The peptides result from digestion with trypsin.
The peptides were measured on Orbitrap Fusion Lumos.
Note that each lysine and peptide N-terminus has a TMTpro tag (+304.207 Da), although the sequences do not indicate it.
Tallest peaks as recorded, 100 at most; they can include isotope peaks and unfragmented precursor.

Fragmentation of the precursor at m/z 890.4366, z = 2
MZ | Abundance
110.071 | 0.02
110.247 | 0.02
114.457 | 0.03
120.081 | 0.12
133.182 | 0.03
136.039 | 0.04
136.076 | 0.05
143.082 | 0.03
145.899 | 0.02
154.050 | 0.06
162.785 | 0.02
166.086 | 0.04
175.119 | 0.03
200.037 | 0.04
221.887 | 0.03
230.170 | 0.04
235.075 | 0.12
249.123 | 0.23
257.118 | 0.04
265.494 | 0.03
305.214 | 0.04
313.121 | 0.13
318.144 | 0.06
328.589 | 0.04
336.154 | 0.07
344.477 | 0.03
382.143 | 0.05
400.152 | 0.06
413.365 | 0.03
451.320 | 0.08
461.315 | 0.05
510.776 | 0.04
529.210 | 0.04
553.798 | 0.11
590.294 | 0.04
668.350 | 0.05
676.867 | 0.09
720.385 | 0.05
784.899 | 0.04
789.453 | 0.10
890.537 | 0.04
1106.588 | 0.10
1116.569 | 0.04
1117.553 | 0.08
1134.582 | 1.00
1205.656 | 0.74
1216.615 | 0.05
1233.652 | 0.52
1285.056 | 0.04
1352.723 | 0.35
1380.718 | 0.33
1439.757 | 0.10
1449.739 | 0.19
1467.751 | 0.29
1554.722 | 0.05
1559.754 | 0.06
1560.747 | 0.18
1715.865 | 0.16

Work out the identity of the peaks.
y1 +F = 166.086, y2 +M[Oxidation] = 313.121, y3 +S = 400.152, b1 +R = 461.315, b5 = 789.453, b8 2+ +GSS = 510.776, b9 +N = 1134.582, b10 +V = 1233.652, b11 +F = 1380.718, b12 +S = 1467.751, y2-CH4SO = 249.123, y3-CH4SO = 336.154, y3-H2O = 382.143, y4-H2O = 529.210, b9-H2O = 1116.569, b9-NH3 = 1117.553, b10-NH3 = 1216.615, b12-H2O = 1449.739, a9 = 1106.588, a10 = 1205.656, a11 = 1352.723, a12 = 1439.757, int(SM[Oxidation]) = 235.075, imm(F) = 120.081, intact tag = 305.214

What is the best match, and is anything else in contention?
RAGAEGSSNVFSM[Oxidation]F (99%)

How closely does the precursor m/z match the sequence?
The mass error is +0.2 ppm, as the calculated m/z is 890.4364.

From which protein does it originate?
Myosin regulatory light chain 11 (Myl11, P97457), residues 9 to 22.

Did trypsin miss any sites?
The missed-cleavage count is 1, with no cut after R1.

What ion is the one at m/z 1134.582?
Ion b9 is the peak at m/z 1134.582: the first 9 residues (RAGAEGSSN), charge 1+.